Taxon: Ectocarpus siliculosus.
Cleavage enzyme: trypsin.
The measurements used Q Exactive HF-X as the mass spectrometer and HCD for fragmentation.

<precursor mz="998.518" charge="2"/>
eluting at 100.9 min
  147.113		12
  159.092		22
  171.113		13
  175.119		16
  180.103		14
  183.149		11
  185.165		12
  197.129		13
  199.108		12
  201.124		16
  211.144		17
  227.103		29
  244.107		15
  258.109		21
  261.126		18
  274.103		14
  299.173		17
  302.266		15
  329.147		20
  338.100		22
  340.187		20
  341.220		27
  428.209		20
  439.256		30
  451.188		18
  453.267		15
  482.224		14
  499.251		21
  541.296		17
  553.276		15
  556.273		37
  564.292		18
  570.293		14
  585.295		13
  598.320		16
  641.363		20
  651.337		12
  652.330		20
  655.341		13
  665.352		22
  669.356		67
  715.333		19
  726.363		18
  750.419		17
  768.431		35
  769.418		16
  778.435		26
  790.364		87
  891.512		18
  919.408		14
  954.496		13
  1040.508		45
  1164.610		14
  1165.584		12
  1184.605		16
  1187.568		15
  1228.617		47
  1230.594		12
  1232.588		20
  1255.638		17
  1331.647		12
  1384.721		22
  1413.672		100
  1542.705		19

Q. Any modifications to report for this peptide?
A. Yes, modified as follows: oxidation on M17.

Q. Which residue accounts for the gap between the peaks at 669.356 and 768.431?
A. It works out to 99.075, which fits valine (V) (residue mass 99.068).

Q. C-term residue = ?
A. Glycine, i.e. G.

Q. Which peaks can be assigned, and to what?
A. y7 at 790.364; b7 at 669.356; y11 at 1228.617; b6 at 556.273; b8 at 768.431; PIVE internal at 439.256; AGLV internal at 341.220; y3 at 338.100; PIVEPE internal at 665.352; EAG internal at 258.109; b5 at 499.251; PEI internal at 340.187; b7-NH3 at 652.330; QEA internal at 329.147; b4 at 428.209; a7 at 641.363; PEILM(ox)D internal at 715.333; y7-CH4SO at 726.363; y4 at 451.188; b8-H2O at 750.419; b3 at 299.173; PEIL internal at 453.267; y11-CH4SO at 1164.610; b5-NH3 at 482.224; y8 at 919.408; y3-CH4SO at 274.103; b2 at 171.113; b7-H2O at 651.337

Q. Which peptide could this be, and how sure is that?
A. AVQEAGLVPIVEPEILM(ox)DG
Est. probability: 99%

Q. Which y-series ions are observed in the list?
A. y3, y4, y7, y8 and y11.